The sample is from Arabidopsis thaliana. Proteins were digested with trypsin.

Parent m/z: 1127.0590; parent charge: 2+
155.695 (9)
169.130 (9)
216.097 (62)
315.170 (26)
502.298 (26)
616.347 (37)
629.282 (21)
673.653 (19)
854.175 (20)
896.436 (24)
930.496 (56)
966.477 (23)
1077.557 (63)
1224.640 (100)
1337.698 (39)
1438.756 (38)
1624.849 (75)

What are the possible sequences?
SQVANEADTLFFSNLNNIQK
Conf.: 99%
Alternatives: none close

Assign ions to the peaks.
y4: 502.30
y5: 616.35
y8: 930.50
y9: 1077.56
y10: 1224.64
y11: 1337.70
y12: 1438.76
y14: 1624.85
b2: 216.10
b3: 315.17
b6: 629.28

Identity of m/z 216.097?
The ion b2 gives the peak at m/z 216.097; it corresponds to the first 2 residues (SQ), charge 1+.

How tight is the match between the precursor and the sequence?
The calculated m/z equals 1127.0609; accordingly, the error equals -1.7 ppm.